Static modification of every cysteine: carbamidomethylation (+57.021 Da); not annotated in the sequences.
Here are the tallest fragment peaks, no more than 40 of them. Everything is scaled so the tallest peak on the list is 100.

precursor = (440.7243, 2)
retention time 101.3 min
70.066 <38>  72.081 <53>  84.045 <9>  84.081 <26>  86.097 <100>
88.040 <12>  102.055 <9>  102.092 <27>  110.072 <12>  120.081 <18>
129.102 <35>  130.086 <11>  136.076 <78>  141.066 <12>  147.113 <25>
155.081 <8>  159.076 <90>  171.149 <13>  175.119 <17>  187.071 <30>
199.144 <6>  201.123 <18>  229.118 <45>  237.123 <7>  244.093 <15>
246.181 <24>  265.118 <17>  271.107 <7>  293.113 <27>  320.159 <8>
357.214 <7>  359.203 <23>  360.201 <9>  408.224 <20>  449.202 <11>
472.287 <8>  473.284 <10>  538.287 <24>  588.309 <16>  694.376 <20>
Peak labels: imm. V = 72.081, imm. E-H2O = 84.045, imm. K-NH3 = 84.081, a1 = 88.040, imm. E = 102.055, y1-H2O = 129.102, y1-NH3 = 130.086, imm. Y = 136.076, y1 = 147.113, a2 = 159.076, b2 = 187.071, int EV-CO = 201.123, int EV = 229.118, b3 = 244.093, y2 = 246.181, int YE-CO = 265.118, int YE = 293.113, int GVY = 320.159, y3-H2O = 357.214, int GVYE = 449.202, y4 = 538.287, y6 = 694.376
Proposed sequence: DAGVYEVK - secure, 99%
Modified residues: none | Share of listed intensity explained: 63% | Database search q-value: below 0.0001 | Observed mass: 879.434 Da

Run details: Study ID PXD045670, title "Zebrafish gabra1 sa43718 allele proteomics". Derived from Danio rerio. Recorded for this sample: material: whole brain homogenate. The digesting enzyme was trypsin. Data were collected on Q Exactive.